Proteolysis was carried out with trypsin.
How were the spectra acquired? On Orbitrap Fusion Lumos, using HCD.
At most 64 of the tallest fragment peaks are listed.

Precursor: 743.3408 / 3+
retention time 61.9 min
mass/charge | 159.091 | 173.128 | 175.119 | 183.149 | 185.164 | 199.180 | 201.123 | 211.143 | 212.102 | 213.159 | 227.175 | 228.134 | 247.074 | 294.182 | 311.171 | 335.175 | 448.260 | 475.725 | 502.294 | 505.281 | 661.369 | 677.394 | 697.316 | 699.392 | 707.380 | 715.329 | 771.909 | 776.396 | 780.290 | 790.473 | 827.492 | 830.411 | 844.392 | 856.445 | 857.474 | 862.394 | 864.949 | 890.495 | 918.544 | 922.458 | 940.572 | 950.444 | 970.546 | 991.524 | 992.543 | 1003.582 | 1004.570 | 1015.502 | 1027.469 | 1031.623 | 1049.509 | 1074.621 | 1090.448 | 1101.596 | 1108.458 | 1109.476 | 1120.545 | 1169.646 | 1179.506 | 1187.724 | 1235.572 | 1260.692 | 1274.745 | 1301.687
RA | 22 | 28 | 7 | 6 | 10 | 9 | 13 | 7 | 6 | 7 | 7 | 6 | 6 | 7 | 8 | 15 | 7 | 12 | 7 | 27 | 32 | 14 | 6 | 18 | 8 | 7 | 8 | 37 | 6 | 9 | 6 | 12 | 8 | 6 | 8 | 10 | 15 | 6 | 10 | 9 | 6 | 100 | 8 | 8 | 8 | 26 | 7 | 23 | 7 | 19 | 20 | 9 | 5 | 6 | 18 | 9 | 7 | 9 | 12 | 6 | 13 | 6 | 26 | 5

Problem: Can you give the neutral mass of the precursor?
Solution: Using (m/z − 1.00728) × 3, the mass is 2227.001 Da.

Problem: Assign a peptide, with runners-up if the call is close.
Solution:
1) AASVQEEFMDAVC(pam)DGVGLGMK 90%

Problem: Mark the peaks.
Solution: b3-18 (212.102), int(VQ) (228.134), int(MD) (247.074), b4-18 (311.171), y3 (335.175), y4 (448.260), y9^2 (475.725), y5 (505.281), y7 (661.369), b7-18 (697.316), b7 (715.329), y8 (776.396), b8-18 (844.392), b8 (862.394), y9 (950.444), y10 (1049.509), b10-18 (1090.448), b10 (1108.458), y11 (1120.545), b11 (1179.506), y12 (1235.572)